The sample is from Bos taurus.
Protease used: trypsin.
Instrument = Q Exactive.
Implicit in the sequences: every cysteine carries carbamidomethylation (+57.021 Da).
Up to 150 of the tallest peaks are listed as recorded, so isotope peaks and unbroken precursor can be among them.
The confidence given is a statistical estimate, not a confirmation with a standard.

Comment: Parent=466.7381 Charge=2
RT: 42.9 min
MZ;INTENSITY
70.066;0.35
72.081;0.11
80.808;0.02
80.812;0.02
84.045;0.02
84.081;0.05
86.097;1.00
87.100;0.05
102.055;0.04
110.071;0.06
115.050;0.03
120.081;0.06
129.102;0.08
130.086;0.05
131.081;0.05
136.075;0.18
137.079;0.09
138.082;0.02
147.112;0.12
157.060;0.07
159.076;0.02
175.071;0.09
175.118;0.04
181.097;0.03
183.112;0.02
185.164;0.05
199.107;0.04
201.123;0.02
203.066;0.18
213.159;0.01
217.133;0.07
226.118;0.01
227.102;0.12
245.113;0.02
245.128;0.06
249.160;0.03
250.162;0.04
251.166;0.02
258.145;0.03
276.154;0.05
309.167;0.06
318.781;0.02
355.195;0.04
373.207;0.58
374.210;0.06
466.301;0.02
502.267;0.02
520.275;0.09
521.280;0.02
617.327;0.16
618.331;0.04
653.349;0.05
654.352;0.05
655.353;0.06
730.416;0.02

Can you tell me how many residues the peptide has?
8 residues in total.

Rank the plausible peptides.
SDLPFPEK
Estimated probability: 0.99

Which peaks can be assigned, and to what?
immonium P	70.07
immonium E-H2O	84.05
immonium K-NH3	84.08
immonium L/I	86.10
immonium L/I 13C	87.10
immonium E	102.06
immonium F	120.08
y1-H2O	129.10
y1-NH3	130.09
y1	147.11
a2	175.07
PE-CO internal	199.11
b2	203.07
PF-CO internal	217.13
PE internal	227.10
PF internal	245.13
y2-H2O	258.15
y2	276.15
y5++	309.17
y3-H2O	355.20
y3	373.21
y3 13C	374.21
y4-H2O	502.27
y4	520.28
y4 13C	521.28
y5	617.33
y5 13C	618.33
y6	730.42

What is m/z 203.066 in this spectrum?
The annotation at m/z 203.066 is b2, which stands for the first 2 residues (SD), charge 1+.

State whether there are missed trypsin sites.
There are none.